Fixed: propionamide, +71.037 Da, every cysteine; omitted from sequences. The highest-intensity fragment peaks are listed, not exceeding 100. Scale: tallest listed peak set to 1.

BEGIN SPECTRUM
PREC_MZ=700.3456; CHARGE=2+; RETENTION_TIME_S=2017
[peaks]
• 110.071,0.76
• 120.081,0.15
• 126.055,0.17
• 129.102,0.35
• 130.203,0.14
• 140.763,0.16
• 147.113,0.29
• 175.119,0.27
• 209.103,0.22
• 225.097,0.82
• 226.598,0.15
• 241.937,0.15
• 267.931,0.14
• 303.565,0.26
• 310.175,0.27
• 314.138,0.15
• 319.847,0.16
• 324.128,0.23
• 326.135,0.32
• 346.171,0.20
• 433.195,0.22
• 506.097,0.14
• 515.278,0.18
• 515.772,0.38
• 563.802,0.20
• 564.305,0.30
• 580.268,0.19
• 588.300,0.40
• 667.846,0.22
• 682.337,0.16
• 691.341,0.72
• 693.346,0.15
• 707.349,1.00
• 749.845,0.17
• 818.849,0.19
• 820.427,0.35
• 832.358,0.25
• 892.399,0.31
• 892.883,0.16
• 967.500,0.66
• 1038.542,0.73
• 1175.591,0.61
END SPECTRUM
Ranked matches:
* HSHAFLPFSGGSR: very strong
Calculated mass: 1398.6793 Da; Error: -1.9 ppm; Matched intensity: 56%; Backbone bonds with an ion: 6 of 12; Measured neutral mass: 1398.677 Da
Fragment assignments: 707.349 -> y7, 225.097 -> b2, 110.071 -> imm(H), 1038.542 -> y10, 691.341 -> p-H2O(2+), 967.500 -> y9, 1175.591 -> y11, 588.300 -> y11(2+), 820.427 -> y8, 175.119 -> y1, 433.195 -> b4, 209.103 -> int HA, 580.268 -> b5, 693.346 -> b6, 120.081 -> imm(F)

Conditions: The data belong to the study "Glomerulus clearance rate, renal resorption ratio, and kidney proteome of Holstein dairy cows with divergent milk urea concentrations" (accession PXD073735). Sample: Bos taurus. Sample conditions: strain: German Holstein; material: kidney cortex and medulla; medium: total mixed ration, 15% crude protein. The digestion used trypsin. The instrument was Q Exactive HF.